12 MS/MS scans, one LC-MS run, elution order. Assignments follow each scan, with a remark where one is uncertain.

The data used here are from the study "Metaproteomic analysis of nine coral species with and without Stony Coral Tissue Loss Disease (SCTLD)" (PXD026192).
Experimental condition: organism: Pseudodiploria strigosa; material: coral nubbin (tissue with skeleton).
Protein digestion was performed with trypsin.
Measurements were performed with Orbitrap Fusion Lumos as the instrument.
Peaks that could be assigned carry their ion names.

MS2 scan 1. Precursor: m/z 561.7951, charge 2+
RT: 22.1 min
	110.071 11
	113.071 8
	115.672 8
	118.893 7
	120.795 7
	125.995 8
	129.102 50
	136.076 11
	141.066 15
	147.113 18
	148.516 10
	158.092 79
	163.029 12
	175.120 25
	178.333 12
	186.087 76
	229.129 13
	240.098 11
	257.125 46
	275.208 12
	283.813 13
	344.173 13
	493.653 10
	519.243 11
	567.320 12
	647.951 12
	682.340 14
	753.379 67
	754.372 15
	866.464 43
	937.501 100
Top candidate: unassigned
Neutral mass: 1121.576 Da

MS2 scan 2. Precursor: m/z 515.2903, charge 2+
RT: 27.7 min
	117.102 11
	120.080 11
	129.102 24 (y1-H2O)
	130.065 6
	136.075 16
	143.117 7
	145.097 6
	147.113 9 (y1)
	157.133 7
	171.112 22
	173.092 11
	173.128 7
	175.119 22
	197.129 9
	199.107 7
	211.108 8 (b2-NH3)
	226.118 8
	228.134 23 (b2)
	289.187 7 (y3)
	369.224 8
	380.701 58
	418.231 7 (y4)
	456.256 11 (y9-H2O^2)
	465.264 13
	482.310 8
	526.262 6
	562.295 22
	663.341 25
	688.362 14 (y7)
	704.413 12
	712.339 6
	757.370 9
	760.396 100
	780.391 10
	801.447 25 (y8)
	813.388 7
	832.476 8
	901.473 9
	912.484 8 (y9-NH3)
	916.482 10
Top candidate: VQLGNVEAAK via the M+1 peak
How sure: near certain, 99%
PTMs: none; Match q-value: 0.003; Neutral mass: 1028.566 Da (M+1 peak)

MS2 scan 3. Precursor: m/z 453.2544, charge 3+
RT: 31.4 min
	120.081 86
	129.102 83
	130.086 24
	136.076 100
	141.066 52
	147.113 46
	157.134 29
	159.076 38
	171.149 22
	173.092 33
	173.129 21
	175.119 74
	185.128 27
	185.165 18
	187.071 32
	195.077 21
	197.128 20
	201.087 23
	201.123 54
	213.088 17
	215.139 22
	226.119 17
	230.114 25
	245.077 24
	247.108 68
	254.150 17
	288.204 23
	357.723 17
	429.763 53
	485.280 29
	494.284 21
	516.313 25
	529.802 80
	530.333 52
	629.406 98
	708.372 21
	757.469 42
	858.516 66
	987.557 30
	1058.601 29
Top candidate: none found
Neutral mass: 1356.741 Da

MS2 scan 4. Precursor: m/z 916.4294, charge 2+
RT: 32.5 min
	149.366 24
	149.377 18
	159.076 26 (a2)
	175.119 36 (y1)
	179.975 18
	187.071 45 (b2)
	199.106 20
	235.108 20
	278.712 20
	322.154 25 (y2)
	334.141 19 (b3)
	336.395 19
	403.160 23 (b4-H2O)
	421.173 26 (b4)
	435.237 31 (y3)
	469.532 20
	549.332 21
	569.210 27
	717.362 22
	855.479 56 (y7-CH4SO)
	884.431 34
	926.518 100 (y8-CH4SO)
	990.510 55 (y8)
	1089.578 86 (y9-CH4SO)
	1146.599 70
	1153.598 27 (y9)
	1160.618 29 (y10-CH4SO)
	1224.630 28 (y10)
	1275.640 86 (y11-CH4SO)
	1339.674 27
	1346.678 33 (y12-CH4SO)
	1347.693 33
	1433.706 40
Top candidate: GEFSADAYANNQKIM[Oxidation]R via the M+1 peak
How sure: near certain, 99%
PTMs: oxidation on M15; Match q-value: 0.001; Neutral mass: 1830.844 Da (M+1 peak)

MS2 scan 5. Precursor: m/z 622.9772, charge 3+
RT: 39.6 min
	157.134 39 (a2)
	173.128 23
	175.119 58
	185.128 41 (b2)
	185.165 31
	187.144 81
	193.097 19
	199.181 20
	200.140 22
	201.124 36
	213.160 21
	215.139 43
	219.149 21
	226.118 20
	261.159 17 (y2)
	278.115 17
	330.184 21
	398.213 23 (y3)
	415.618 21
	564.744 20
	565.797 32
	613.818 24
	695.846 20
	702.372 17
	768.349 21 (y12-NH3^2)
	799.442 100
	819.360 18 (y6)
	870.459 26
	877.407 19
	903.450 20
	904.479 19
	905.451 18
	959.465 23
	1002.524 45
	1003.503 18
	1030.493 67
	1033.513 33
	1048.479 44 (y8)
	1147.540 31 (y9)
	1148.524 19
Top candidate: IAEYNKVTQEYEHNK via the M+1 peak
How sure: likely, 70%
Alternative assignments: IAEYN[Deamidated]KVTQEYEHNK, long shot, 15%; something unlisted, long shot, 15%
Deamidation and a 13C precursor both add about 1 Da.
Neutral mass: 1865.910 Da (M+1 peak)

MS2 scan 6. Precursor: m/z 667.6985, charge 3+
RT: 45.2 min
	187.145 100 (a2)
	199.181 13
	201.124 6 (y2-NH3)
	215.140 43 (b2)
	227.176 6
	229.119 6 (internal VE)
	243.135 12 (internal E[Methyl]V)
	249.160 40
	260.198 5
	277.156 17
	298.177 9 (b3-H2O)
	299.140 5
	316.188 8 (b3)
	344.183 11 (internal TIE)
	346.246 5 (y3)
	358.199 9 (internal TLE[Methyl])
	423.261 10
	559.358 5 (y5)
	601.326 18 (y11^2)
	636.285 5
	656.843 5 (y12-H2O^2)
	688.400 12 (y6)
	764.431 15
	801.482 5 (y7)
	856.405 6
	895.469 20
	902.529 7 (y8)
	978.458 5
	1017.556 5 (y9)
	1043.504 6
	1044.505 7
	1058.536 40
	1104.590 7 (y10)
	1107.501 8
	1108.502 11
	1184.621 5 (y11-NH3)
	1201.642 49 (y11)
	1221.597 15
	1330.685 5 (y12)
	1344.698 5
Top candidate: TITLE[Methyl]VEPSDTIENVKAK
How sure: toss-up, 50%
Alternative assignments: TITLEVE[Methyl]PSDTIENVKAK, toss-up, 40%; something unlisted, long shot, 10%
Positional isomers that this scan does not fully resolve.
Neutral mass: 2000.074 Da

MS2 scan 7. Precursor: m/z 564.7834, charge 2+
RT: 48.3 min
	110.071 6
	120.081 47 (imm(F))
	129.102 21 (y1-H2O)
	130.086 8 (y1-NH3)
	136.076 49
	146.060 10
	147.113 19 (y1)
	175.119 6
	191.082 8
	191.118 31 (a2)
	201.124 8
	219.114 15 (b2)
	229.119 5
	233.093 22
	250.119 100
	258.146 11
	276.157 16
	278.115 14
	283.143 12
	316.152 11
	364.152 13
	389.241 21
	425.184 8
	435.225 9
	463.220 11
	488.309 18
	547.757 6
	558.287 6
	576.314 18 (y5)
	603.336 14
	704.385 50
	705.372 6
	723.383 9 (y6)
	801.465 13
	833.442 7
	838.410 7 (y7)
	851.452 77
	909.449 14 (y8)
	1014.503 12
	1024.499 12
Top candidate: AFADFPNAFK via the M+1 peak
How sure: near certain, 99%
PTMs: none; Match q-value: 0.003; Neutral mass: 1127.552 Da (M+1 peak)

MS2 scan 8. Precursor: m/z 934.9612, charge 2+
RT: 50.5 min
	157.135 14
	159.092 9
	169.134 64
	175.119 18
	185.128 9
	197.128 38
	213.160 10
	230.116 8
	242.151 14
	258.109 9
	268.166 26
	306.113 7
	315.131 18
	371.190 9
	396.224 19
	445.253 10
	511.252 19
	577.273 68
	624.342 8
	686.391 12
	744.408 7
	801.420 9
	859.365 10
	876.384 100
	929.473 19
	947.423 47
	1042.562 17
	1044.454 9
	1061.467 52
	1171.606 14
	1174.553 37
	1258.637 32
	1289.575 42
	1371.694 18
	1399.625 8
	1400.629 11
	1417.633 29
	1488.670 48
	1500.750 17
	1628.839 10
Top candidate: not identified
Neutral mass: 1867.908 Da

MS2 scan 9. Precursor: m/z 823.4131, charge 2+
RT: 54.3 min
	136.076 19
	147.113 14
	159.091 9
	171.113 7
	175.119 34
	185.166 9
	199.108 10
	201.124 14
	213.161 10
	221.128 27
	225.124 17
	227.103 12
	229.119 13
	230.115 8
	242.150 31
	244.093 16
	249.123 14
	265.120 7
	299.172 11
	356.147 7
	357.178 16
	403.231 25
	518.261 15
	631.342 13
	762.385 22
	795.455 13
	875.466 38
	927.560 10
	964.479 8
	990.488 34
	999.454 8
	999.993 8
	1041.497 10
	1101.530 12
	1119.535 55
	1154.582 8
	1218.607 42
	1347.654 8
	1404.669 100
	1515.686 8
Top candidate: no peptide assigned
Neutral mass: 1644.812 Da

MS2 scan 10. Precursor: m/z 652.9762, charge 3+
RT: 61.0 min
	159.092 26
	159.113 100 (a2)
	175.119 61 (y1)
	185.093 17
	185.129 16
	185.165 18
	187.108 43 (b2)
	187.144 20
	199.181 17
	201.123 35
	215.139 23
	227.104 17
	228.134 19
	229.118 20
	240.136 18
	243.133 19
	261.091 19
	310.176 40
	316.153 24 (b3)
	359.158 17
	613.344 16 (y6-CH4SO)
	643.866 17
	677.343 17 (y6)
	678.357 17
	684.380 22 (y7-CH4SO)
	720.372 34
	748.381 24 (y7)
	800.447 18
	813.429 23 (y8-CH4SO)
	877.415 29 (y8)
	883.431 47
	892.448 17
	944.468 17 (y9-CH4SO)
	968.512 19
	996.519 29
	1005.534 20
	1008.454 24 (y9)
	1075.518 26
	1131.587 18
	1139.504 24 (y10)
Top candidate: SVEMLEKMMEAGM[Oxidation]NIAR via the M+1 peak
How sure: near certain, 99%
PTMs: oxidation on M13; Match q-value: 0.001; Neutral mass: 1955.907 Da (M+1 peak)

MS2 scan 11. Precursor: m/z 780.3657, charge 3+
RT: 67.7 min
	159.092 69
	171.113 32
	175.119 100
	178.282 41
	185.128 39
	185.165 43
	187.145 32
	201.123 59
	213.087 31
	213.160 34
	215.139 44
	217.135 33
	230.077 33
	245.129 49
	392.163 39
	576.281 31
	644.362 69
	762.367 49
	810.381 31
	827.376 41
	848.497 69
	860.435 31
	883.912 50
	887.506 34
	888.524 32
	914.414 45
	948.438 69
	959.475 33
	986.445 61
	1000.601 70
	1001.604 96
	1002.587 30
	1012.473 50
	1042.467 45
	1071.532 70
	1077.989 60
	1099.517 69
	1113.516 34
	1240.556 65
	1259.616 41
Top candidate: no confident match
Neutral mass: 2338.075 Da

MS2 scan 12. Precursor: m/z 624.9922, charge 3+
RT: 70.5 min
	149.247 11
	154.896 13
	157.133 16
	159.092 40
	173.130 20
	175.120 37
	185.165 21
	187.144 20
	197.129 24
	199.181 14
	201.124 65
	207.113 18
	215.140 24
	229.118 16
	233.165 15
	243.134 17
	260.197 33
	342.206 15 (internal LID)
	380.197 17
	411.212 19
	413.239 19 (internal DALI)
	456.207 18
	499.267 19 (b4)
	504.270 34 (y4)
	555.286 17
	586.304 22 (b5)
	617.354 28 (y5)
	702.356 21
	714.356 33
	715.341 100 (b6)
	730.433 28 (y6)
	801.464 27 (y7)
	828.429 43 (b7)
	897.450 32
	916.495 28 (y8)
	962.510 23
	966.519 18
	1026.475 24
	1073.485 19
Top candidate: NRLN[Deamidated]SELEDALIDLEK
How sure: toss-up, 60%
Alternative assignments: N[Deamidated]RLNSELEDALIDLEK, long shot, 35%
Positional isomers that this scan does not fully resolve.
Neutral mass: 1871.955 Da